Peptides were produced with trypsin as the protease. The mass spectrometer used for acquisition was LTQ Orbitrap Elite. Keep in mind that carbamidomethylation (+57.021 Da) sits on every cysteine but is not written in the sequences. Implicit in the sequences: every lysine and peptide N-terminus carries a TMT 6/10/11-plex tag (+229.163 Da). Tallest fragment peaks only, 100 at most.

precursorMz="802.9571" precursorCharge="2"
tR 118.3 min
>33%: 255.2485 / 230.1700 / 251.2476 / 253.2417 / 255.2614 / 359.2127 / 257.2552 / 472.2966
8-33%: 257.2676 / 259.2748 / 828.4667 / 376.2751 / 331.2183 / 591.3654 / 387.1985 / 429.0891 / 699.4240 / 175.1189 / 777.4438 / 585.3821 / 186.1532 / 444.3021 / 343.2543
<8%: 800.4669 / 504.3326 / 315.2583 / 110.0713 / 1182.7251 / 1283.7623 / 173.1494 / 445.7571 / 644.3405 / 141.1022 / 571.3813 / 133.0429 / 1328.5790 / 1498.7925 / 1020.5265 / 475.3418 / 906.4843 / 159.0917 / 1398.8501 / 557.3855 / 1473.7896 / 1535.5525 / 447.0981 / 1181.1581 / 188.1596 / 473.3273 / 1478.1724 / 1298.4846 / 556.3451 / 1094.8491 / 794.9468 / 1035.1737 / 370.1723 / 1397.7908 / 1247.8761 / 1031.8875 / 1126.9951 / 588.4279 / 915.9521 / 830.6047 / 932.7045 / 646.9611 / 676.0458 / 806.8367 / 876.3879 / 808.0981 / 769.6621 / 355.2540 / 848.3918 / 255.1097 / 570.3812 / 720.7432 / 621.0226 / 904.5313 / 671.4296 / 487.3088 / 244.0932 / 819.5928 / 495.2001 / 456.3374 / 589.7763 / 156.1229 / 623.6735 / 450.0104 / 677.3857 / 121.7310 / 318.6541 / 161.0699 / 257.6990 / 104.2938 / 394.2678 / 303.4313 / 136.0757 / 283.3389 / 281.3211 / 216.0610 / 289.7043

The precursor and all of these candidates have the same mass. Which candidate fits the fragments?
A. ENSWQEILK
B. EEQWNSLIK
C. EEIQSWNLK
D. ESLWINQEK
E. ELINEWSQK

Option E.

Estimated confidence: high
Ions assigned: 159.0917 -> imm(W), 230.1700 -> cleaved tag, 331.2183 -> a1, 359.2127 -> b1, 376.2751 -> y1, 444.3021 -> a2, 472.2966 -> b2, 487.3088 -> y2-17, 504.3326 -> y2, 557.3855 -> a3, 585.3821 -> b3, 591.3654 -> y3, 671.4296 -> a4, 699.4240 -> b4, 777.4438 -> y4, 800.4669 -> a5, 828.4667 -> b5, 906.4843 -> y5, 1020.5265 -> y6